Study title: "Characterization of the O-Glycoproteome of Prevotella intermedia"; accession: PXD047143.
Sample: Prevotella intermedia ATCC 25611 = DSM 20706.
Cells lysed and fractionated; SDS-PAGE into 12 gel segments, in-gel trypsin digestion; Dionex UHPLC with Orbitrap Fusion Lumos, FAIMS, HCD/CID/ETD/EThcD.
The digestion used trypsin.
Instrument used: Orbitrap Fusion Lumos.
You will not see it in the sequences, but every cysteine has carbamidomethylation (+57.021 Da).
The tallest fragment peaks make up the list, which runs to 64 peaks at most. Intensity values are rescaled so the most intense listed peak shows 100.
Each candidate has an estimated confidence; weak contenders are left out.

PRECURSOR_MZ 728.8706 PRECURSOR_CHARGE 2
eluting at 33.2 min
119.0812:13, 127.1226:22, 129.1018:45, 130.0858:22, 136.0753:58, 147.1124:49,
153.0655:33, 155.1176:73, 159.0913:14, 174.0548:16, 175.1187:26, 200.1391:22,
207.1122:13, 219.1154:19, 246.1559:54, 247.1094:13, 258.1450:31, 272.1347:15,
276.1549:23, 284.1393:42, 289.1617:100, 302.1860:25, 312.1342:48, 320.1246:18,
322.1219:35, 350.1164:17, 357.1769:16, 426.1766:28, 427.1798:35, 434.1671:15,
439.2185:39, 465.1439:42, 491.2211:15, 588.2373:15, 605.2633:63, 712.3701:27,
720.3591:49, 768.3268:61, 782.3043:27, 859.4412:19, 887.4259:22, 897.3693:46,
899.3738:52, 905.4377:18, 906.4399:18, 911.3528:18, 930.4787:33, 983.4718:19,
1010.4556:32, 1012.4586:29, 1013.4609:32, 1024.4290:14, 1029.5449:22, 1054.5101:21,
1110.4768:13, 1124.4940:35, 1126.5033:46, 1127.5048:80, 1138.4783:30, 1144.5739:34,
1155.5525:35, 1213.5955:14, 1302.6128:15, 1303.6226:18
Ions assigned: 147.11 y1, 276.15 y2, 439.22 y3, 983.47 y9, 1054.51 y10, 1155.55 y11, 1302.61 y12, 155.12 b1, 302.19 b2, 905.44 b9, 129.10 y1-H2O, 130.09 y1-NH3, 258.15 y2-H2O, 887.43 b9-H2O, 127.12 a1, 720.36 parent-NH3²⁺, 136.08 immonium Y, 906.44 b9 M+1, 1303.62 y12 M+1
ID: [Delta:H(2)C(2)]-KFTADASASIYEK 0.75
Neutral mass: 1455.727 Da